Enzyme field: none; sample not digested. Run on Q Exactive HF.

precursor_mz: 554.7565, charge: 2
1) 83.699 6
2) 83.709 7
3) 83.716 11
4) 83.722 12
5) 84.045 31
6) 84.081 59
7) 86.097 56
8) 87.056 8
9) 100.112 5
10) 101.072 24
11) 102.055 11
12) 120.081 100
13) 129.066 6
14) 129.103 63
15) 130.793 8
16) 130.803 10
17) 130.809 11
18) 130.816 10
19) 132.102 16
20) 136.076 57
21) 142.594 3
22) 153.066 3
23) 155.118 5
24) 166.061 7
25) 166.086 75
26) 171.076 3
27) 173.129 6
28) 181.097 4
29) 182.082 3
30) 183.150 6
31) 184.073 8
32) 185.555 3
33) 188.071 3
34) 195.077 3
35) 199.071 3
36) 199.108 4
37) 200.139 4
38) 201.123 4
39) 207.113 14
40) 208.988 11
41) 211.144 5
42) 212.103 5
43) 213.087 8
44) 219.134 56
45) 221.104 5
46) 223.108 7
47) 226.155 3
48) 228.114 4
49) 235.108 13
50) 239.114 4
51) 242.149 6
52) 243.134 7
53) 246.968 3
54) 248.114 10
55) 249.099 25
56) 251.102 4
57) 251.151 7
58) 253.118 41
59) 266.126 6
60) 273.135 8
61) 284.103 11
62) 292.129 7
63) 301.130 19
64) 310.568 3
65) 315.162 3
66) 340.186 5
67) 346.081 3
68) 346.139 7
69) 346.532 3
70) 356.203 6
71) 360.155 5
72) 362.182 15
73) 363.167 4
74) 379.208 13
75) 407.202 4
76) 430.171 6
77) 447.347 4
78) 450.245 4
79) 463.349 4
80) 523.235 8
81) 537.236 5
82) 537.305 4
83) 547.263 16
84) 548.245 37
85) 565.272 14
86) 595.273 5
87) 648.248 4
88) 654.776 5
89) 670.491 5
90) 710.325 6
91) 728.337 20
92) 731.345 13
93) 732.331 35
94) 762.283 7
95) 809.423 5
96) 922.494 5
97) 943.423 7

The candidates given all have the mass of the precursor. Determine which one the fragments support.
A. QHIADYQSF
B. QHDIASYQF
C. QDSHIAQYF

A fits best. Matches (b and y ions) = 8 for A, 4 for B and 2 for C.

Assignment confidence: 99%
Labelled peaks:
166.086 → y1
253.118 → y2
266.126 → b2
379.208 → b3
450.245 → b4
565.272 → b5
728.337 → b6
943.423 → b8
235.108 → y2-H2O
363.167 → y3-H2O
248.114 → b2-H2O
249.099 → b2-NH3
362.182 → b3-NH3
547.263 → b5-H2O
548.245 → b5-NH3
710.325 → b6-H2O
101.072 → a1
251.151 → int. HI
292.129 → int. YQ
84.045 → immonium Q-NH3
86.097 → immonium L/I
120.081 → immonium F
136.076 → immonium Y